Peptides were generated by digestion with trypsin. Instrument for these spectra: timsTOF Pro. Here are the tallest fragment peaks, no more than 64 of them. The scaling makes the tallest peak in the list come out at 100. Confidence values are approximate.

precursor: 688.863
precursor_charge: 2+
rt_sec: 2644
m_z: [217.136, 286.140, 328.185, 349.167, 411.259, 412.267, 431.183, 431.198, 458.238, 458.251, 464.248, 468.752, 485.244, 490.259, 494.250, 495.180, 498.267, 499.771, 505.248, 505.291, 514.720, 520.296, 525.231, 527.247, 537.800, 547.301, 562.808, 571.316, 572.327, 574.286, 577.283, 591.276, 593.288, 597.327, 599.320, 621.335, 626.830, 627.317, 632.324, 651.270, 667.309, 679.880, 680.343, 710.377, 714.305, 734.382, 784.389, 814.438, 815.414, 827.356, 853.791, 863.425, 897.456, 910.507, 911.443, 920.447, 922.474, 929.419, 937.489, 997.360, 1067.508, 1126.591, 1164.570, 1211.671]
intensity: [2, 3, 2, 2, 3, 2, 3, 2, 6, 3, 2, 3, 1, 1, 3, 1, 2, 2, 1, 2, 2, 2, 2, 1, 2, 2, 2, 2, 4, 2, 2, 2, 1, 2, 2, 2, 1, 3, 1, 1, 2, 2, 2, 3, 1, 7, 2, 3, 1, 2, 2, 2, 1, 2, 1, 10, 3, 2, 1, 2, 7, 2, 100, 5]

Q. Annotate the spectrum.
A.
458.238  y4
571.316  y5 +L
734.382  y6 +Y
863.425  y7 +E
920.447  y8 +G
1067.508  y9 +F
1164.570  y10 +P
632.324  y11++ +V
574.286  y10-NH3++
680.343  precursor-NH3++

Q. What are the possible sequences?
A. LVPFGEYLPADR, confident

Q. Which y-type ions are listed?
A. y4, y5, y6, y7, y8, y9, y10 and y11.

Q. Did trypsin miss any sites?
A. None.

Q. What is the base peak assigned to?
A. The annotation at m/z 1164.570 is y10, which stands for the last 10 residues (PFGEYLPADR), charge 1+.